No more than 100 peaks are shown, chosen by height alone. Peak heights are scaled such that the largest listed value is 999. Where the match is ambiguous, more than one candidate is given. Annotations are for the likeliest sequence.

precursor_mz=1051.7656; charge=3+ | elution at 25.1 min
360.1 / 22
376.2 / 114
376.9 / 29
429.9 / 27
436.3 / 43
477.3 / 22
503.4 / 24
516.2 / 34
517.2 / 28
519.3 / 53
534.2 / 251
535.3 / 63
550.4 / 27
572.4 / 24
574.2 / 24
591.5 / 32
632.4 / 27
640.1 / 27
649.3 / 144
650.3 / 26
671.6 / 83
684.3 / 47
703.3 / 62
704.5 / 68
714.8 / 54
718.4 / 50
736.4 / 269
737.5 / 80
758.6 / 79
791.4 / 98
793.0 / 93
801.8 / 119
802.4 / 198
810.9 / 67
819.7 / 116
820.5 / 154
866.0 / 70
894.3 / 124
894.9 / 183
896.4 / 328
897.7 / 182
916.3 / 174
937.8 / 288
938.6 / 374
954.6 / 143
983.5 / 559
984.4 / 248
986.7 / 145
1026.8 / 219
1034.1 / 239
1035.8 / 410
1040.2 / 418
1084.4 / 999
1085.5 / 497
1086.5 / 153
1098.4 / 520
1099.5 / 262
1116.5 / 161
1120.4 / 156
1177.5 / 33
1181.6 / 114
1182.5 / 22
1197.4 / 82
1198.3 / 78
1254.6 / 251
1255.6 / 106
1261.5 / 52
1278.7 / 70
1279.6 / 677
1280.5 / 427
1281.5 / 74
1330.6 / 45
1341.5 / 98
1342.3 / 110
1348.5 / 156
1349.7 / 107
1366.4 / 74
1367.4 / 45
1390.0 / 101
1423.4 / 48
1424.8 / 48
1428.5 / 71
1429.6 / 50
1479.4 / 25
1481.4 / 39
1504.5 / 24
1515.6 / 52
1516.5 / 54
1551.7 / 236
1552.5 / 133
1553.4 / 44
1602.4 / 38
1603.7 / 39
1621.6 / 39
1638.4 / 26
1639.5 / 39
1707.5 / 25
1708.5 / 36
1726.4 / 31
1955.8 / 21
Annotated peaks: y3 = 376.2, y4 = 477.3, y5 = 534.2, y6 = 649.3, y7 = 736.4, y8 = 896.4, y9 = 983.5, y10 = 1084.4, y12 = 1254.6, y13 = 1341.5, y13 2+ = 671.6, y14 2+ = 714.8, y15 = 1515.6, y15 2+ = 758.6, y16 2+ = 801.8, y17 2+ = 866.0, y18 2+ = 894.3, y19 2+ = 937.8, b3 = 503.4, b6 = 916.3, b8 = 1116.5, b9 = 1279.6, b12 = 1551.7, b18 2+ = 1035.8, b25 2+ = 1390.0, y5-H2O = 516.2, y7-H2O = 718.4, y16-H2O 2+ = 793.0, b4-H3PO4 = 572.4, b5-H3PO4 = 703.3, b8-H2O = 1098.4, b9-H3PO4 = 1181.6, b10-H2O = 1348.5, b13-NH3 = 1621.6, b18-H3PO4 2+ = 986.7, y5 iso1 = 535.3, y6 iso1 = 650.3, y7 iso1 = 737.5, y9 iso1 = 984.4, y10 iso1 = 1085.5, b8-H2O iso1 = 1099.5, b9-H3PO4 iso1 = 1182.5, y12 iso1 = 1255.6, b9 iso1 = 1280.5, y15 iso1 = 1516.5, b12 iso1 = 1552.5
Peptide matches:
  [+229.1629]-ASDS[+79.9663]MDSLYSGQSSSSGITSC[+57.0215]SDGTSNR, moderate, 65%
  [+229.1629]-AS[+79.9663]DSMDSLYSGQSSSSGITSC[+57.0215]SDGTSNR, very weak, 20%
  [+229.1629]-ASDSMDS[+79.9663]LYSGQSSSSGITSC[+57.0215]SDGTSNR, very weak, 10%
Localization is not certain.
Source protein: SAM domain-containing protein SAMSN-1 (SAMSN1, Q9NSI8) | Protein positions: 122-149 | Precursor neutral mass: 3152.275 Da

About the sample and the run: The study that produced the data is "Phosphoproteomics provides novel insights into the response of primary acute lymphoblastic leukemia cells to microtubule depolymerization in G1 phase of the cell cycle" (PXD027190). The sample was prepared from Homo sapiens. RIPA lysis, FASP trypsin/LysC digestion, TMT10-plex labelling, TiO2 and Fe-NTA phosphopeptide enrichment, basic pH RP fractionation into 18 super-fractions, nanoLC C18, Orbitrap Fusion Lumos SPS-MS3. Protease used: trypsin. Mass spectrometer: Orbitrap Fusion Lumos. Fragments were measured at unit resolution, so match them within 0.5 m/z.